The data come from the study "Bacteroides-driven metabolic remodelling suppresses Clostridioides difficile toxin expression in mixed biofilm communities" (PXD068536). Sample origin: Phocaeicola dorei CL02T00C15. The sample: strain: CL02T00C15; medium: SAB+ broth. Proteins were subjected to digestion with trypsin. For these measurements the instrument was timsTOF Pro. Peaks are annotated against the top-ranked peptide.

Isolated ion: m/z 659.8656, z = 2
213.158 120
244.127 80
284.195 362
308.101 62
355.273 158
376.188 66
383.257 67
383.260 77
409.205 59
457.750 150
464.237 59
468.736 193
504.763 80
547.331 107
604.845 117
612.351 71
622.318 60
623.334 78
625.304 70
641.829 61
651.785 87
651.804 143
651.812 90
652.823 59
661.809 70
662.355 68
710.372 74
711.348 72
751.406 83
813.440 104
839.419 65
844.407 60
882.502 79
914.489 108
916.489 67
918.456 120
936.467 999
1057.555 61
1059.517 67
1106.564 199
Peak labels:
| m/z | ion |
|---|---|
| 623.334 | y5 |
| 710.372 | y6 |
| 839.419 | y7 |
| 936.467 | y8 |
| 468.736 | y8(2+) |
| 1106.564 | y10 |
| 213.158 | b2 |
| 284.195 | b3 |
| 383.260 | b4 |
| 918.456 | y8-H2O |
| 376.188 | VEF internal |
Assignment: VLAVPESTVEFK, confident, 99%
Modifications: none
Formula: C61H99N13O19
Precursor error: -1.0 ppm
Explained intensity: 49%
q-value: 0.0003
Residues whose order the peaks leave open: V1-L2, T8-K12